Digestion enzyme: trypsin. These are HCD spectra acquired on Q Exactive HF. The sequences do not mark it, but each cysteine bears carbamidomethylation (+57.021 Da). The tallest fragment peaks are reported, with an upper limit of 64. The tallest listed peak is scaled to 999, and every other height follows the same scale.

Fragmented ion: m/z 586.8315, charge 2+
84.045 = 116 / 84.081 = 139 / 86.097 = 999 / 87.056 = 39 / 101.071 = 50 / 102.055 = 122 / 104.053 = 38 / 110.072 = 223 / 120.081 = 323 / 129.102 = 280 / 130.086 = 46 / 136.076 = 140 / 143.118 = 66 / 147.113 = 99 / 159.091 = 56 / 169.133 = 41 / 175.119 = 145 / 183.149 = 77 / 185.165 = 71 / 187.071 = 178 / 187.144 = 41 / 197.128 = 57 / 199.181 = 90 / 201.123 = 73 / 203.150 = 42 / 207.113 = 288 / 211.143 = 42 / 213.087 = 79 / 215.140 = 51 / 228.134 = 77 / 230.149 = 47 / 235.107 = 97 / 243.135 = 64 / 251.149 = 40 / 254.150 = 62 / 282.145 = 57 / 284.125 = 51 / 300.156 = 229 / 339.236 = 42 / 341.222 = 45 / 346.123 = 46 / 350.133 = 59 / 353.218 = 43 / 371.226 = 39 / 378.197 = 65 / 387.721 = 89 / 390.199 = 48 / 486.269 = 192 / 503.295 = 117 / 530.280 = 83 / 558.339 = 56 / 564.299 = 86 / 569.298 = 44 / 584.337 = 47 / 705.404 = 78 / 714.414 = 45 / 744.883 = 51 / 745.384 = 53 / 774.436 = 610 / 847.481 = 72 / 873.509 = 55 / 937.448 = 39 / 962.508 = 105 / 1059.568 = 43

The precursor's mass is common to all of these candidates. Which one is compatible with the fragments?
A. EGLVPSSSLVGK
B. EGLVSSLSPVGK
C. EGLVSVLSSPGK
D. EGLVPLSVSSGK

The answer is D, EGLVPLSVSSGK.

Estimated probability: 99%
Fragment annotation: {"147.113": "y1", "378.197": "y4", "564.299": "y6", "774.436": "y8", "387.721": "y8++", "873.509": "y9", "187.071": "b2", "300.156": "b3", "129.102": "y1-H2O", "130.086": "y1-NH3", "282.145": "b3-H2O", "102.055": "a1", "84.045": "immonium E-H2O", "84.081": "immonium K-NH3", "86.097": "immonium L/I"}